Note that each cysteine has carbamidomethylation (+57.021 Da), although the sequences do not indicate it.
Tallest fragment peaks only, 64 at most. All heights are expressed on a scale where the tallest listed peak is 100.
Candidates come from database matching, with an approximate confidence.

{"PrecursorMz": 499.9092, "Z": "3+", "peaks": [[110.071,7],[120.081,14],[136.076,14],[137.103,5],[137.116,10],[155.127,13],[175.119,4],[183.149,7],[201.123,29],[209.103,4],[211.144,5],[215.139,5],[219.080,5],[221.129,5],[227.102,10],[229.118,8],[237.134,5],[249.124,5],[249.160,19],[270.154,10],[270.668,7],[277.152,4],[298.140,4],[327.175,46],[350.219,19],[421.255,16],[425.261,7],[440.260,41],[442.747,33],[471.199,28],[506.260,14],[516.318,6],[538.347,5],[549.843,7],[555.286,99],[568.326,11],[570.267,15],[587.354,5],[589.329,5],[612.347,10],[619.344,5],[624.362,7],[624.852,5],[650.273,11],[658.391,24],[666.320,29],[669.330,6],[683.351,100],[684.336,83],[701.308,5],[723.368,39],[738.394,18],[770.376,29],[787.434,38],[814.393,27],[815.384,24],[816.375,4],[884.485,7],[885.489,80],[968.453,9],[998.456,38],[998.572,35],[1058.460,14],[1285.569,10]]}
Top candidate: IVHAFDMEDLGDK[Label:13C(6)15N(2)]
Match confidence: 99%
PTMs: a heavy SILAC label on K13 | Monoisotopic mass: 1496.7061 Da | Precursor error: -0.2 ppm | Explained intensity: 51% | Bonds covered: 11 of 12 | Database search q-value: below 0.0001 | Protein: CDGSH iron-sulfur domain-containing protein 1 (CISD1, Q9NZ45) | Residues: 56-68 | Order not fixed by the main ion series: I1-V2
Fragment ions:
ion	m/z
b6	683.351
y5	555.286
y6	684.336
y3	327.175
y4	440.260
y6-18	666.320
internal DL-28	201.123
internal HAFD	471.199
b7	814.393
b3	350.219
b4	421.255
b9	1058.460
F immonium	120.081
y1	155.127
b5	568.326
y11	1285.569
y2	270.154
y1-18	137.116
internal DL	229.118
H immonium	110.071
internal VH	237.134
internal HA	209.103

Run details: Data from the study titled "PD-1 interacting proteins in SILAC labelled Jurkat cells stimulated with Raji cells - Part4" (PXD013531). The sample under study is from Homo sapiens. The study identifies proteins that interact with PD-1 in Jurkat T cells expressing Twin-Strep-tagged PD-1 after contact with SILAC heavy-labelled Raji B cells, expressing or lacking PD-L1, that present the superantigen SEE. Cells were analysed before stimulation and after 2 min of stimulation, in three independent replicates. The sample: strain: Jurkat T cells with heavy-labelled Raji B cells; material: PD-1-OST affinity-purified complexes from cell lysate; extract: Strep-Tactin affinity purification. Digest: trypsin. The data come from Orbitrap Fusion Lumos. Fragment peaks have been charge-reduced to 1+ wherever their charge could be determined.